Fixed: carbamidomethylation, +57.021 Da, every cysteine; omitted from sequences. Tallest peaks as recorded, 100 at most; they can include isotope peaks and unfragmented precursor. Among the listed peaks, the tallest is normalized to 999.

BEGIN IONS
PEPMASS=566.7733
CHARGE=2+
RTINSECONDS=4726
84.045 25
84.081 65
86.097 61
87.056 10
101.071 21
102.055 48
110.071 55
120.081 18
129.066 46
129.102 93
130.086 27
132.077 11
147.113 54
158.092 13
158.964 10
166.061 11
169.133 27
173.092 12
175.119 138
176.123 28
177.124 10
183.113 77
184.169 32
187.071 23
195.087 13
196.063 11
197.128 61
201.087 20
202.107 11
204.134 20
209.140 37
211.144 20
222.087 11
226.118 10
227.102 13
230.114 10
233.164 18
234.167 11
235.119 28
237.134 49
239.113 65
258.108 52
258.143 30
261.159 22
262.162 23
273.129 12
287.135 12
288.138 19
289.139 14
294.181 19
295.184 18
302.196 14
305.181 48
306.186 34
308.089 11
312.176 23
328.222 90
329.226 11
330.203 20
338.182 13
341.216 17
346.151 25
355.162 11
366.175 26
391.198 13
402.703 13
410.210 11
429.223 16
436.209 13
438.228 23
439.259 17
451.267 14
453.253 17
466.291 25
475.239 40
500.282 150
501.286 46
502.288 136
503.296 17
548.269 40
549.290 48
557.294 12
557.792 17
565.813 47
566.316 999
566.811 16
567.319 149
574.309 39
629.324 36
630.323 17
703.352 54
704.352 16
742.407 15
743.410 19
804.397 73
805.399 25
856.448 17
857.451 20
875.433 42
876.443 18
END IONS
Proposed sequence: AGEATEVYHR, 99%
Theoretical neutral mass: 1131.5309 Da
Share of listed intensity explained: 19%
Backbone bonds with an ion: 8 of 9
From protein: N-alpha-acetyltransferase 15, NatA auxiliary subunit a (naa15a, F1QE25)
Protein's organism: Danio rerio
Precursor neutral mass: 1131.532 Da
Ions assigned:
y1	175.119
y2	312.176
y3	475.239
y4	574.309
y5	703.352
y6	804.397
y6 2+	402.703
y7	875.433
b2	129.066
b3	258.108
y1-NH3	158.092
a2	101.071
a3	230.114
imm E-H2O	84.045
imm E	102.055
imm H	110.071
y1 isotope	176.123
y5 isotope	704.352
y6 isotope	805.399
y7 isotope	876.443

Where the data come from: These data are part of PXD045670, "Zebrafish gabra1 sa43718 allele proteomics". Sample origin: Danio rerio. Sample details: material: whole brain homogenate. Cleavage enzyme: trypsin. Spectra from Q Exactive.